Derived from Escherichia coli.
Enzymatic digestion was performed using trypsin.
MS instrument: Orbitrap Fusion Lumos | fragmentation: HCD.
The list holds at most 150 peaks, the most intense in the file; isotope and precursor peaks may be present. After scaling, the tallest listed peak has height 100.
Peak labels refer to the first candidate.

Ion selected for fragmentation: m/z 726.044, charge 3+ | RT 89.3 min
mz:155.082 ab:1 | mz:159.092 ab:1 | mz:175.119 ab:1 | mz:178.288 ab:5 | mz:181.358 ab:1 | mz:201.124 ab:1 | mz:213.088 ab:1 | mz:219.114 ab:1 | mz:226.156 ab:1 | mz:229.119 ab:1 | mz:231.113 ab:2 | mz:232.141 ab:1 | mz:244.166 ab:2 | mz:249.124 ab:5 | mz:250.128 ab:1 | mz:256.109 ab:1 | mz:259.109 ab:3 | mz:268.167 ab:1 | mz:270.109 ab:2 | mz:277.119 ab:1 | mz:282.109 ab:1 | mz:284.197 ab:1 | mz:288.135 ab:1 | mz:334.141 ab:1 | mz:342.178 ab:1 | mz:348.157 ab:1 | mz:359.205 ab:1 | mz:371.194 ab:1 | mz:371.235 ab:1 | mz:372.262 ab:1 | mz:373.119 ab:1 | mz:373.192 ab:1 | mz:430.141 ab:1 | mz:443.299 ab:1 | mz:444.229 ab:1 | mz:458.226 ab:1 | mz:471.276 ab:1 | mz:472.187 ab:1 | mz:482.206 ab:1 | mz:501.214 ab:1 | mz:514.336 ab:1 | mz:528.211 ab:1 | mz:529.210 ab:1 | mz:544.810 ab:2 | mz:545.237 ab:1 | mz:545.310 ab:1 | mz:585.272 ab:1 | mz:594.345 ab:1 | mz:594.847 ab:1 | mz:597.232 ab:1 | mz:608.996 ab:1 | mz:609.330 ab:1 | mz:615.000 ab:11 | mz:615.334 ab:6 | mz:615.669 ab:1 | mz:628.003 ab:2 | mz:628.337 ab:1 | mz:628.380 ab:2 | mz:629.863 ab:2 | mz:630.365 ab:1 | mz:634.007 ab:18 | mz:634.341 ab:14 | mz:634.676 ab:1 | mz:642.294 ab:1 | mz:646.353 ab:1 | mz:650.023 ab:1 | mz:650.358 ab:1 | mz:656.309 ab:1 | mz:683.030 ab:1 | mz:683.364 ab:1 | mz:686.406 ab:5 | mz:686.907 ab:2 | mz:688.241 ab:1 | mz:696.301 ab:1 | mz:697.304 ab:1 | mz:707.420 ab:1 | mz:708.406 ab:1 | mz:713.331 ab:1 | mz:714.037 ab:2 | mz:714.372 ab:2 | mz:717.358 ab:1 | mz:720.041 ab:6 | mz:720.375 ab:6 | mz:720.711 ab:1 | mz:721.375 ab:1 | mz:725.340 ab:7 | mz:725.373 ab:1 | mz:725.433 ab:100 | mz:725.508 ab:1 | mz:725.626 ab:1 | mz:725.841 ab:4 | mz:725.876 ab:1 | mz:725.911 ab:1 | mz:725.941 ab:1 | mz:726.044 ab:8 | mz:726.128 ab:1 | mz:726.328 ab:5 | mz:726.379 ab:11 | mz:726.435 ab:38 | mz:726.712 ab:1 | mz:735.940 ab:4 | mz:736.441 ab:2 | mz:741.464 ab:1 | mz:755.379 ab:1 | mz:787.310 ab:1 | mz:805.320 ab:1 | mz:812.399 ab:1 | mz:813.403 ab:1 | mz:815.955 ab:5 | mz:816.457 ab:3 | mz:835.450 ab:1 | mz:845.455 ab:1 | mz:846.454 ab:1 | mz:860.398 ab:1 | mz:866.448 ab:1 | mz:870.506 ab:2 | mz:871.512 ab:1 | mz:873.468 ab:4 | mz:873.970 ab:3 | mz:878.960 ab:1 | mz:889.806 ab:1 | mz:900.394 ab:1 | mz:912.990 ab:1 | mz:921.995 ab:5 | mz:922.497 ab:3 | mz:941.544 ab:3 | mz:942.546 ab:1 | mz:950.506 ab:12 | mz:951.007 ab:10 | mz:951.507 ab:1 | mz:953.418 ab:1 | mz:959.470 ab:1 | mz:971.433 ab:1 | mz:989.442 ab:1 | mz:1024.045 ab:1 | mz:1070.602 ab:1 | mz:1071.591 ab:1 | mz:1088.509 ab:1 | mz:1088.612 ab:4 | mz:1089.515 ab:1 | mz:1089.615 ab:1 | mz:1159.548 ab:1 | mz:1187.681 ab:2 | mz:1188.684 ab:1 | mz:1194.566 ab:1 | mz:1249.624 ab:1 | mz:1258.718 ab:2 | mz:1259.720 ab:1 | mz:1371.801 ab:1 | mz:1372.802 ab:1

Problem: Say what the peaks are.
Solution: 244.17: y2, 372.26: y3, 443.30: y4, 514.34: y5, 628.38: y6, 741.46: y7, 371.24: y7²⁺, 870.51: y8, 941.54: y9, 471.28: y9²⁺, 1088.61: y10, 544.81: y10²⁺, 1187.68: y11, 594.35: y11²⁺, 1258.72: y12, 629.86: y12²⁺, 1371.80: y13, 686.41: y13²⁺, 735.94: y14²⁺, 815.96: y15²⁺, 873.47: y16²⁺, 922.00: y17²⁺, 615.00: y17³⁺, 950.51: y18²⁺, 634.01: y18³⁺, 1024.05: y19²⁺, 683.03: y19³⁺, 277.12: b2, 334.14: b3, 805.32: b7, 989.44: b9, 1088.51: b10, 226.16: y2-H2O, 1070.60: y10-H2O, 1071.59: y10-NH3, 912.99: y17-H2O²⁺, 259.11: b2-H2O, 528.21: b5-H2O, 688.24: b6-H2O, 787.31: b7-H2O, 900.39: b8-H2O, 971.43: b9-H2O, 249.12: a2, 720.04: p-H2O³⁺, 726.04: p³⁺, 155.08: internal GP, 213.09: internal PD, 219.11: internal FA, 270.11: internal GPD, 284.20: internal VLA, 348.16: internal FAE, 373.12: internal PDC[+57.0215], 373.19: internal C[+57.0215]VL, 430.14: internal GPDC[+57.0215], 444.23: internal C[+57.0215]VLA, 472.19: internal PDC[+57.0215]V, 585.27: internal PDC[+57.0215]VL, 656.31: internal PDC[+57.0215]VLA, 250.13: a2 isotope, 529.21: b5-H2O isotope, 545.31: y10²⁺ isotope, 594.85: y11²⁺ isotope, 615.33: y17³⁺ isotope, 615.67: y17³⁺ 2nd isotope, 630.37: y12²⁺ isotope, 634.34: y18³⁺ isotope, 634.68: y18³⁺ 2nd isotope, 683.36: y19³⁺ isotope, 686.91: y13²⁺ isotope, 720.38: p-H2O³⁺ isotope, 720.71: p-H2O³⁺ 2nd isotope, 726.38: p³⁺ isotope, 726.71: p³⁺ 2nd isotope, 736.44: y14²⁺ isotope, 816.46: y15²⁺ isotope, 871.51: y8 isotope, 873.97: y16²⁺ isotope, 922.50: y17²⁺ isotope, 942.55: y9 isotope, 951.01: y18²⁺ isotope, 951.51: y18²⁺ 2nd isotope, 1089.52: b10 isotope, 1089.62: y10 isotope, 1188.68: y11 isotope, 1259.72: y12 isotope, 1372.80: y13 isotope

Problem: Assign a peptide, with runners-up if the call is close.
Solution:
1. EFGPDC[+57.0215]VLAVFAELNAAKPK (confidence 0.99)